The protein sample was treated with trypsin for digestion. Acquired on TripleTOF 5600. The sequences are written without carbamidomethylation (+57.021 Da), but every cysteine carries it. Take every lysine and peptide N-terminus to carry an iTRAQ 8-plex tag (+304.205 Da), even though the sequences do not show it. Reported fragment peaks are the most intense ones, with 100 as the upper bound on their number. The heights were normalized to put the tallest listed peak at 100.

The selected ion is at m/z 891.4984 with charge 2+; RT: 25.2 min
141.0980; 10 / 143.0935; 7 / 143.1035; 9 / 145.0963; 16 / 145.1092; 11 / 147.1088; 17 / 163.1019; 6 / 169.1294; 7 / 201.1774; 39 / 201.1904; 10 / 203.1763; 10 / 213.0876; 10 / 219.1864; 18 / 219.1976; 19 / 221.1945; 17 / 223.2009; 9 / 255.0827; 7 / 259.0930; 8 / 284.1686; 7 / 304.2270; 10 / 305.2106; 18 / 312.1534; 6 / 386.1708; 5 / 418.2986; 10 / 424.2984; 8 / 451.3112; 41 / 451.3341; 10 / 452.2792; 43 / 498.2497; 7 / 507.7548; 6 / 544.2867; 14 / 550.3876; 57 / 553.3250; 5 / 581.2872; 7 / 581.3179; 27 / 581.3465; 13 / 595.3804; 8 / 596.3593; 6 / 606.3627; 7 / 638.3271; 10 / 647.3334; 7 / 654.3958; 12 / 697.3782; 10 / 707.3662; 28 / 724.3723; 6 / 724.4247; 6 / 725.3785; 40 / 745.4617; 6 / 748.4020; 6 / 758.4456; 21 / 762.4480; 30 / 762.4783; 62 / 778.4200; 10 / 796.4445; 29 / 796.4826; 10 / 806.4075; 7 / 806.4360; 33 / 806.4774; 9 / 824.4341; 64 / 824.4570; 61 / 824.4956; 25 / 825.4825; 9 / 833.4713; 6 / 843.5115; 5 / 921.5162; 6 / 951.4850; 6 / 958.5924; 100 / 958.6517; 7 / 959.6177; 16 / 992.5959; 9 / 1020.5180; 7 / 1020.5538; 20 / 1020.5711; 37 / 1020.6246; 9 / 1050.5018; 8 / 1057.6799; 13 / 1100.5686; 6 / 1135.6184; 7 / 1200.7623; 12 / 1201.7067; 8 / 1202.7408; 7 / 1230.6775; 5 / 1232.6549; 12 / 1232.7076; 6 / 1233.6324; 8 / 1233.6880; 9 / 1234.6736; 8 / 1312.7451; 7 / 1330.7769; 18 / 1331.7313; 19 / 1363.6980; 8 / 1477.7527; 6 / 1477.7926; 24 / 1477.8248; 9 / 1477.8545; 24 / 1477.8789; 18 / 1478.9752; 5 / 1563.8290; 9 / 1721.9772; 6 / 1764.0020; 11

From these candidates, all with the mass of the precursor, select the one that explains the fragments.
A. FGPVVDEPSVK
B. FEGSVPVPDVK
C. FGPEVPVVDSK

Result: B, FEGSVPVPDVK. The matched b and y ions number 7 for A, 14 for B and 5 for C.

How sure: 0.99
Fragment assignments:
y(1): 451.3112
y(2): 550.3876
y(4): 762.4783
y(6): 958.5924
y(9): 1201.7067
y(10): 1330.7769
b(1): 452.2792
b(2): 581.3179
b(4): 725.3785
b(5): 824.4570
b(6): 921.5162
b(7): 1020.5711
b(9): 1232.6549
b(10): 1331.7313
y(5)-H2O: 843.5115
y(10)-H2O: 1312.7451
b(4)-H2O: 707.3662
b(5)-H2O: 806.4360
a(2): 553.3250